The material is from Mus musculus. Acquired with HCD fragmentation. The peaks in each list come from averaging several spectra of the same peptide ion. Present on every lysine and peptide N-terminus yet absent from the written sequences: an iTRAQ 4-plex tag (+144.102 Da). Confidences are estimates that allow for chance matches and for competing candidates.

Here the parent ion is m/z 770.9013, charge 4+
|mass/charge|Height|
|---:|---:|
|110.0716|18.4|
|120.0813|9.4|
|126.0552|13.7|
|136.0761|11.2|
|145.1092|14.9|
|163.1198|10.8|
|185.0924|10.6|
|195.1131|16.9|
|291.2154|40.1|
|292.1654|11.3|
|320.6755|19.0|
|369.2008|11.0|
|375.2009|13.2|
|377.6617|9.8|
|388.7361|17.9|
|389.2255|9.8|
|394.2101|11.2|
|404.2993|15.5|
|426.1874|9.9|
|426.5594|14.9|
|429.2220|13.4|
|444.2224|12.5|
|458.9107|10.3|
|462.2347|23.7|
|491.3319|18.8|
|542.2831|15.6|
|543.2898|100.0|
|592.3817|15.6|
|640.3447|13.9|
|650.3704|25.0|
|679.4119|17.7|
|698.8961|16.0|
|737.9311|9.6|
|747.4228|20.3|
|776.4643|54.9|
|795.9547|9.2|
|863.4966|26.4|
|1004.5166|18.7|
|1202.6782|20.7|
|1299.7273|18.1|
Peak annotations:
291.2154: y(1)+ +K
404.2993: y(2)+ +L
491.3319: y(3)+ +S
592.3817: y(4)+ +T
679.4119: y(5)+ +S
776.4643: y(6)+ +P
388.7361: y(6)++
863.4966: y(7)+ +S
1202.6782: y(10)+ +PEI
1299.7273: y(11)+ +P
650.3704: y(11)++
698.8961: y(12)++ +P
747.4228: y(13)++ +P
795.9547: y(14)++ +P
375.2009: b(2)+ +ET
543.2898: b(4)+ +PA
640.3447: b(5)+ +P
1004.5166: b(9)-H3PO4+
185.0924: int(PS)
195.1131: int(PP)
292.1654: int(PPP)
389.2255: int(PPPP)
145.1092: cleaved tag
Leading candidate: ETPAPPPST(+79.97)PPPPPPPPPEISPSTSLK
Estimated confidence: about even
Alternatives: ETPAPPPS(+79.97)TPPPPPPPPPEISPSTSLK, about even
The doubt is over which residue is modified.
Organism: Mus musculus